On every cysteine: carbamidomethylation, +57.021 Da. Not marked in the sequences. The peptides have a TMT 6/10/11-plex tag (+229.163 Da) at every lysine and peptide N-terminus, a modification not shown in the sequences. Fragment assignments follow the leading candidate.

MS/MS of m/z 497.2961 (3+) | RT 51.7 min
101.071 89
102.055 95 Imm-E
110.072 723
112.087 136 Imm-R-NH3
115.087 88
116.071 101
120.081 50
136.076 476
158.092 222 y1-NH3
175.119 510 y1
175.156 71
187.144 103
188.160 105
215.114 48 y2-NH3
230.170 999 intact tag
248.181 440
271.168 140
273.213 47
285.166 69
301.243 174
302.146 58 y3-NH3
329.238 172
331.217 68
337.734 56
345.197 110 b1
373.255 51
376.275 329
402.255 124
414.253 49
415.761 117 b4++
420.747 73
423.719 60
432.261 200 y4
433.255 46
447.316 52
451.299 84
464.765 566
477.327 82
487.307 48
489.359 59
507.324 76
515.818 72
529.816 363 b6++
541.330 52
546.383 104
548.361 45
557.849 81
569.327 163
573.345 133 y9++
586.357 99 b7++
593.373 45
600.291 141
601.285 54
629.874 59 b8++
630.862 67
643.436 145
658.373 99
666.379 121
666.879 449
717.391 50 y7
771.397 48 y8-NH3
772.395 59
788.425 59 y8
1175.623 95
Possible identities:
* DKAGVELSGR - near certain
Mods: only the fixed ones; Molecular formula: C58[13C]8H114N16[15N]2O20; Mass error: -0.1 ppm; Intensity explained: 34%; Bond coverage: 8 of 9; Organism: Bos taurus

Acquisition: Origin (species): Bos taurus. BCA protein assay; 35 µg protein reduced (DTT), alkylated (IAA), acetone-precipitated, trypsin-digested; TMT sixplex labelling with pooled internal standard; DDA LC-MS/MS on Q Exactive. Experimental condition: material: serum. The digestion used trypsin. Recorded on Q Exactive.